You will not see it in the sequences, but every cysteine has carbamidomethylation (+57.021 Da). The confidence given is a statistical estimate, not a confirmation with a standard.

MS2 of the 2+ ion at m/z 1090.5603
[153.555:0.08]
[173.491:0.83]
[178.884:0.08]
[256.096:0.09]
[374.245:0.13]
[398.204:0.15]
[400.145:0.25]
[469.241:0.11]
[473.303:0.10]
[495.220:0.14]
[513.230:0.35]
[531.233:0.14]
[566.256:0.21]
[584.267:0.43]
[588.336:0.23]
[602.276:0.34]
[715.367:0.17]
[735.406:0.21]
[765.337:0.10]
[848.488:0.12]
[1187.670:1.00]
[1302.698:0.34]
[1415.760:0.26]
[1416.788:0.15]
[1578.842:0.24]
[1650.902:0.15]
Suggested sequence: DSGGTLAYLDPELLFDVNLK, probability 99%
Calculated monoisotopic mass: 2179.1049 Da | Mass error: +0.5 ppm | Bonds covered: 10 of 19 | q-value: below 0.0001 | Species: Mus musculus | Precursor neutral mass: 2179.106 Da | Residues the ladder does not order: D1-L6, P11-L13, N18-K20
Fragment matches:
374.245: y3
473.303: y4
588.336: y5
735.406: y6
848.488: y7
1187.670: y10
1302.698: y11
1415.760: y12
1578.842: y13
531.233: b6
602.276: b7
765.337: b8
400.145: b5-H2O
513.230: b6-H2O
584.267: b7-H2O
715.367: int. PELLFD

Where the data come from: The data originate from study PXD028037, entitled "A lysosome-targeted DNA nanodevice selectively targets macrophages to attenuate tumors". The sample was obtained from Mus musculus. Protein digestion was performed with trypsin. Note that the data were acquired on Orbitrap Fusion Lumos with HCD fragmentation.